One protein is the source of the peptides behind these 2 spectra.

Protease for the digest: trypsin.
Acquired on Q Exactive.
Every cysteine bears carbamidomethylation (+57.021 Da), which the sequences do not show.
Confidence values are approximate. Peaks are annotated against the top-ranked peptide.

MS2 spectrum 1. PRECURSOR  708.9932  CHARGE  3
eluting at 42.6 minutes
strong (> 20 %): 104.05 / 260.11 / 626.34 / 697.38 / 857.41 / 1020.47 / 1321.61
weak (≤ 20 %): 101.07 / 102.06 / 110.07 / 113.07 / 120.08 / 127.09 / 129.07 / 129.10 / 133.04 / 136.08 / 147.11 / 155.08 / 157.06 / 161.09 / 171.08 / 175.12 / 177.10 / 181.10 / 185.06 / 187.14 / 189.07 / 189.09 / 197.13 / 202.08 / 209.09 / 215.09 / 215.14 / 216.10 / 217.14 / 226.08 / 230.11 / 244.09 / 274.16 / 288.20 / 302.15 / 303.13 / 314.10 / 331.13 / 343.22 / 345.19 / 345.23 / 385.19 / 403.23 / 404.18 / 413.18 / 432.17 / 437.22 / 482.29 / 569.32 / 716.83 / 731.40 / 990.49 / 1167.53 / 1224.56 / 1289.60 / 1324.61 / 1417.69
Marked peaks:
  175.12 y1
  288.20 y2
  345.23 y3
  482.29 y4
  569.32 y5
  626.34 y6
  697.38 y7
  857.41 y8
  1020.47 y9
  1167.53 y10
  1224.56 y11
  1321.61 y12
  129.07 b2
  260.11 b3
  716.83 y13-18(2+)
  101.07 a2
  127.09 int. PG-28
  155.08 int. PG
  161.09 int. TS-28
  171.08 int. TS-18
  187.14 int. IT-28
  189.07 int. GM
  189.09 int. TS
  197.13 int. IT-18
  202.08 int. SN
  215.14 int. IT
  216.10 int. AGS
  226.08 int. NE-18
  244.09 int. NE
  302.15 int. PGF
  303.13 int. TSN
  331.13 int. SNE
  432.17 int. TSNE
  102.06 imm E
  104.05 imm M
  110.07 imm H
  120.08 imm F
  133.04 imm C(cam)
  136.08 imm Y
Top candidate: AGMITSNEPGFYCAGSHGIR
ID confidence: 0.99
Other contenders: none

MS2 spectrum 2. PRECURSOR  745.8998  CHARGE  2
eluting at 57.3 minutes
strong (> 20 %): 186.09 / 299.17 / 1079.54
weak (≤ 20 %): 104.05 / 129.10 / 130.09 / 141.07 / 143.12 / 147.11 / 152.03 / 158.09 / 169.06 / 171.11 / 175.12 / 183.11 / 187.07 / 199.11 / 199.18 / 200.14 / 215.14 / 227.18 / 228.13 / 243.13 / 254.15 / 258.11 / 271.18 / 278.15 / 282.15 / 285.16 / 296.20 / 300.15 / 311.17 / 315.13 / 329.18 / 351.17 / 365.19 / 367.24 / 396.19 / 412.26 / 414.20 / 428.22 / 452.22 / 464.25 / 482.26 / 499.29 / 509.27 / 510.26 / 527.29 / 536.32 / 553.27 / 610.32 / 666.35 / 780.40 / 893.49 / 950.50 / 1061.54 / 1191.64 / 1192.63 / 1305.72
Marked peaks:
  147.11 y1
  278.15 y2
  365.19 y3
  452.22 y4
  553.27 y5
  666.35 y6
  780.40 y7
  893.49 y8
  950.50 y9
  1079.54 y10
  1192.63 y11
  1305.72 y12
  186.09 b2
  299.17 b3
  412.26 b4
  129.10 y1-18
  130.09 y1-17
  1061.54 y10-18
  169.06 b2-17
  282.15 b3-17
  158.09 a2
  271.18 a3
  143.12 int. GL-28
  171.11 int. GL
  187.07 int. EG
  199.18 int. II-28
  200.14 int. NI-28
  215.14 int. IT
  227.18 int. II
  228.13 int. NI
  243.13 int. IE
  285.16 int. GLN
  300.15 int. IEG
  311.17 int. NIT-18
  329.18 int. NIT
  414.20 int. EGLN
  104.05 imm M
Top candidate: ANIIEGLNITSSMK
ID confidence: 0.99
Other contenders: none

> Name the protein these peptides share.
Xaa-Pro aminopeptidase (HMPREF9195_01675, A0AA87NM14, Treponema medium).

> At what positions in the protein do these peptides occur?
ANIIEGLNITSSMK (281-294), AGMITSNEPGFYCAGSHGIR (489-508).

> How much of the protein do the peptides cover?
Coverage by residue: 34 of 585 (6%).